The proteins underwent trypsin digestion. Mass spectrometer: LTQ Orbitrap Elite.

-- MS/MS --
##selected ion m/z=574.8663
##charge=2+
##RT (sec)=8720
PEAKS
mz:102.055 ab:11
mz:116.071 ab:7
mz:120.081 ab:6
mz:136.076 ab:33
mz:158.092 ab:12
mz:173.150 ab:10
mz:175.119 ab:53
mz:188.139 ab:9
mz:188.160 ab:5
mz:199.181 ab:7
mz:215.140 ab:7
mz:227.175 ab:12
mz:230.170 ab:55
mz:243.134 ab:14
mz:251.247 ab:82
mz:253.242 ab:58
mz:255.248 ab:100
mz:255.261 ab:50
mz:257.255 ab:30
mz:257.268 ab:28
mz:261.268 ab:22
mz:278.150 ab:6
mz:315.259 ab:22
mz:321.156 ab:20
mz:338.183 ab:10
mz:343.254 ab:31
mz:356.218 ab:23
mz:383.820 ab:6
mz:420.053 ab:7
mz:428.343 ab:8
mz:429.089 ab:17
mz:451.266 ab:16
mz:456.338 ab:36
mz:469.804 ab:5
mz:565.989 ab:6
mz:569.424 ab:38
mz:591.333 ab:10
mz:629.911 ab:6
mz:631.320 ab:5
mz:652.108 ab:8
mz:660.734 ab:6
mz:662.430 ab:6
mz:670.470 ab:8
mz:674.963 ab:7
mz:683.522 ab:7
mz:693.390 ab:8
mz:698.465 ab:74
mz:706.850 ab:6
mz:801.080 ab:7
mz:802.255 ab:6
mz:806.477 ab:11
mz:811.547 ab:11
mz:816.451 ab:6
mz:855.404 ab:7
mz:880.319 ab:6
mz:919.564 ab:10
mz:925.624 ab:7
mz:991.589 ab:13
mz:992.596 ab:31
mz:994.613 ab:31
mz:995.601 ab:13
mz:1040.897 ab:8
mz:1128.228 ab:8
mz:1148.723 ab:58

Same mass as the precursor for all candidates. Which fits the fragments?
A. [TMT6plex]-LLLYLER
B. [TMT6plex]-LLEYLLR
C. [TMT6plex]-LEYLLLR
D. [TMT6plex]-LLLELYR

The answer is D. In terms of matched b and y ions, the counts are 6 for A, 5 for B, 3 for C and 10 for D.

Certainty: very strong
Explained peaks: immonium E at 102.055, immonium Y at 136.076, y1-NH3 at 158.092, y1 at 175.119, intact tag at 230.170, a1 at 315.259, y2-NH3 at 321.156, y2 at 338.183, b1 at 343.254, int(LLE) at 356.218, a2 at 428.343, y3 at 451.266, b2 at 456.338, b3 at 569.424, a4 at 670.470, y5 at 693.390, b4 at 698.465, y6 at 806.477, b5 at 811.547, parent at 1148.723